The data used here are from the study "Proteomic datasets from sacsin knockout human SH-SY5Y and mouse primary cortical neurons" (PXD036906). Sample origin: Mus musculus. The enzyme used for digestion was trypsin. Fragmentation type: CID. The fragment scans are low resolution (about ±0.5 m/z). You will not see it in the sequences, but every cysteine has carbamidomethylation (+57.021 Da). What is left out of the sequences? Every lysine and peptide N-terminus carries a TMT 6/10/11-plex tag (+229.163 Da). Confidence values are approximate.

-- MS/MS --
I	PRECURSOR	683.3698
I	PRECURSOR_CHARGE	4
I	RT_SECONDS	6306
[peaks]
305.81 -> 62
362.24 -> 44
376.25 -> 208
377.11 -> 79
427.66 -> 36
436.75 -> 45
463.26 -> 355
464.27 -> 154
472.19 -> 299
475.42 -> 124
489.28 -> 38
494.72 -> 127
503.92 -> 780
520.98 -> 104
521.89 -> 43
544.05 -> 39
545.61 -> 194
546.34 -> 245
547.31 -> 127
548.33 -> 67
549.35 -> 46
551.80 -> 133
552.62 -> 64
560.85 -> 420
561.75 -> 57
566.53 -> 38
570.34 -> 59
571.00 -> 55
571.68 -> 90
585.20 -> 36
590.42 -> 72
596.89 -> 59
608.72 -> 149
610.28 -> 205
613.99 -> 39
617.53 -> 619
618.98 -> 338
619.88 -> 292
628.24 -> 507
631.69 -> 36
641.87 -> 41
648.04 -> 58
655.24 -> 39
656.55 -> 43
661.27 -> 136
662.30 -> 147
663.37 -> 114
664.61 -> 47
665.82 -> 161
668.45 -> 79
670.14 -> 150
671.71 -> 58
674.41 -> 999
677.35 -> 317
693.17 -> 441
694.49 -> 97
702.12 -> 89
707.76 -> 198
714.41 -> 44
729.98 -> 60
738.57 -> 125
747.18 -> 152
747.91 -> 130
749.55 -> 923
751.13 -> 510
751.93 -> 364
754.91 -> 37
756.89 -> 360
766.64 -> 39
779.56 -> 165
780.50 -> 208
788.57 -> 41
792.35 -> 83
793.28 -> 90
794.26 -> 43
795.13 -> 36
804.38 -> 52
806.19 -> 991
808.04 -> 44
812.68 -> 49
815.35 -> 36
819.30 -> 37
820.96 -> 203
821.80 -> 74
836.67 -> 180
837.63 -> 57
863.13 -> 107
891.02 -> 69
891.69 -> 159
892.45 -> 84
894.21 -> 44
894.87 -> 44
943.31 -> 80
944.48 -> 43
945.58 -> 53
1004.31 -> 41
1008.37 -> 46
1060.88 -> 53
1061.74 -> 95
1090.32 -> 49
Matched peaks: 376.25 [y1+ +K] | 463.26 [y2+ +S] | 610.28 [y3+ +M[Oxidation]] | 475.42 [y6++ +PEI] | 503.92 [y7++ +G] | 560.85 [y8++ +N] | 617.53 [y9++ +I] | 747.91 [y11++ +FL] | 820.96 [y12++ +F] | 585.20 [b4+] | 714.41 [b5+ +E] | 815.35 [b6+ +T] | 693.17 [b11++] | 749.55 [b12++ +L] | 806.19 [b13++ +I] | 863.13 [b14++ +N] | 891.69 [b15++ +G]
Likeliest peptide: AVANETGAFFFLINGPEIM[Oxidation]SK - 99%
Mods: oxidation on M19 | Chemical formula: C120[13C]8H198N26[15N]2O35S | Precursor error: -0.1 ppm | Matched intensity: 37% | Bond coverage: 13 of 20 | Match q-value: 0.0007 | From protein: Transitional endoplasmic reticulum ATPase (Vcp, Q01853) | Position in protein: 257-277 | Organism: Mus musculus | Precursor neutral mass: 2729.450 Da | Order not shown by the fragments: A1-N4, G7-F9, P16-I18